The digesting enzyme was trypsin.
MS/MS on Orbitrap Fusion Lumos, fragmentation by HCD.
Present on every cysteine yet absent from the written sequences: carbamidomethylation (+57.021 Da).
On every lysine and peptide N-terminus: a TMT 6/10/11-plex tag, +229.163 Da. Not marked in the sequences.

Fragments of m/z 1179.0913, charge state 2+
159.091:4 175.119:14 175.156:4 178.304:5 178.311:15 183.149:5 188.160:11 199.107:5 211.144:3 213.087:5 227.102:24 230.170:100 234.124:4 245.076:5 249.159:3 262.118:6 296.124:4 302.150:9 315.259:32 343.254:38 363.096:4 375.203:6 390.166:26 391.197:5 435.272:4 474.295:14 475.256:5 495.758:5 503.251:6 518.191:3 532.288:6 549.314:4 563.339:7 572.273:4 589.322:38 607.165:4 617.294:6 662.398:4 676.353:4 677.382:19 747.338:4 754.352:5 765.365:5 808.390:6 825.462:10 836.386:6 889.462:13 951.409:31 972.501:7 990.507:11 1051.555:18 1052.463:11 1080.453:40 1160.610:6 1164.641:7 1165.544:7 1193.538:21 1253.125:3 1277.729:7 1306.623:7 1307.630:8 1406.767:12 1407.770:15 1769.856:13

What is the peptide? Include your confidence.
IMDSCDELIPEYLNFIR [firm]

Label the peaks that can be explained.
y1 (175.119) | internal-IP-CO (183.149) | internal-PE-CO (199.107) | internal-IP (211.144) | internal-PE (227.102) | tag ion (230.170) | internal-NF-CO (234.124) | internal-DE (245.076) | internal-NF (262.118) | a1 (315.259) | b1 (343.254) | internal-DSC (363.096) | internal-LNF (375.203) | internal-PEY (390.166) | internal-YLN (391.197) | y3 (435.272) | b2 (474.295) | internal-IPEY (503.251) | internal-CDEL (518.191) | y4-NH3 (532.288) | y4 (549.314) | b3 (589.322) | internal-PEYLN (617.294) | y5 (662.398) | b4 (676.353) | a5 (808.390) | y6 (825.462) | b5 (836.386) | b6 (951.409) | y8 (1051.555) | a7 (1052.463) | b7 (1080.453) | y9 (1164.641) | a8 (1165.544) | b8 (1193.538) | y10 (1277.729) | b9 (1306.623) | b9 iso1 (1307.630) | y11 (1406.767) | y11 iso1 (1407.770)